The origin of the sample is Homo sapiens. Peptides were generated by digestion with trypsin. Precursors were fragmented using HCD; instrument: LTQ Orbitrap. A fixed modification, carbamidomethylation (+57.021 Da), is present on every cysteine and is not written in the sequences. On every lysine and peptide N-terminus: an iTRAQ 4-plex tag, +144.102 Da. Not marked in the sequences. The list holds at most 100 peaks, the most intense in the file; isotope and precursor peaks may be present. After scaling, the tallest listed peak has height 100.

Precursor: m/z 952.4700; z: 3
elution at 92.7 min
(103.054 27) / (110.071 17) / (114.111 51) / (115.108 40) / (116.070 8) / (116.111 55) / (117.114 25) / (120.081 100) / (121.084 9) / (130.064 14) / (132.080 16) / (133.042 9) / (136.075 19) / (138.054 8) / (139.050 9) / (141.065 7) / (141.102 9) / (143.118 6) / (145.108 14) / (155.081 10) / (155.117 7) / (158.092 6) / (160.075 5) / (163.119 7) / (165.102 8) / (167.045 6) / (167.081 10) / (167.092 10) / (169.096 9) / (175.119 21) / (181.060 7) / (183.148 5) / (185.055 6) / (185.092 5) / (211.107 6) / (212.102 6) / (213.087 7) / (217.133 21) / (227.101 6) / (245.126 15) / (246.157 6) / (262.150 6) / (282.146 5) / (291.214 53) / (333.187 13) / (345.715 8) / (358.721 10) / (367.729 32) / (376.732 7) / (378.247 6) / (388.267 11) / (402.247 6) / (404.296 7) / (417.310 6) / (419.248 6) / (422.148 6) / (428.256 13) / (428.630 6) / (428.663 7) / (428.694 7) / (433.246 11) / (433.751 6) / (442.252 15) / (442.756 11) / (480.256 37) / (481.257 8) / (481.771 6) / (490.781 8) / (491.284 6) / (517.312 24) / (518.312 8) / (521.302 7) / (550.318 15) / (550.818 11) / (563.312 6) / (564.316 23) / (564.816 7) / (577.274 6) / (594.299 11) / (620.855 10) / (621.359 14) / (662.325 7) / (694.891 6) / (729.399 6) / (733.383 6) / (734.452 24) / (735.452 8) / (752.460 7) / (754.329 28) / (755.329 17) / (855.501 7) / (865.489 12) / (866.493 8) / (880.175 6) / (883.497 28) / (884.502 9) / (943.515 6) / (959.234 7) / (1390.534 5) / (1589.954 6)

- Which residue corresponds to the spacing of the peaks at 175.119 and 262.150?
  Subtraction gives 87.031, which matches the residue mass of serine (S) (87.032).

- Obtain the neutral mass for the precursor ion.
  2854.388 Da, the result of (m/z minus 1.00728) times 3.

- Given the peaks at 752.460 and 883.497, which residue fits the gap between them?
  Observed 131.037, residue mass 131.040, matched to methionine (M).

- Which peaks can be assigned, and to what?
  y1 +R 175.119
y2 +S 262.150
y3 +A 333.187
y4 +F 480.256
y5 +N 594.299
y6 +C 754.329
b1 +K 417.310
b4 +FST 752.460
b4^2 376.732
b5 +M 883.497
b5^2 442.252
b6^2 +P 490.781
b7^2 +F 564.316
b8^2 +L 620.855
y1-NH3 158.092
y2-NH3 245.126
y5-NH3 577.274
b4-H2O 734.452
b4-H2O^2 367.729
b5-H2O 865.489
b5-H2O^2 433.246
b6-H2O^2 481.771
a5 855.501
internal FCN 422.148
Imm-F 120.081
Imm-C(cam) 133.042
tag ion 145.108
tag reporter 114.111
tag reporter 115.108
tag reporter 116.111
tag reporter 117.114
Imm-F M+1 121.084
b5-H2O^2 M+1 433.751
b5^2 M+1 442.756
y4 M+1 481.257
b6^2 M+1 491.284
b7^2 M+1 564.816
b8^2 M+1 621.359
b4-H2O M+1 735.452
y6 M+1 755.329
b5-H2O M+1 866.493
b5 M+1 884.502

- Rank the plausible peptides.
  1. KFSTMPFLFCNINNVCNFASR	99%

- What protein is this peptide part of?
  Collagen alpha-1(IV) chain (COL4A1, P02462), residues 1496 to 1516.

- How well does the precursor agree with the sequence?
  Using the theoretical m/z of 952.4726, one obtains an error of -2.8 ppm.

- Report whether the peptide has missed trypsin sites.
  Yes: after K1 (1 in all).

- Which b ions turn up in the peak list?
  b1, b4, b5, b6, b7 and b8.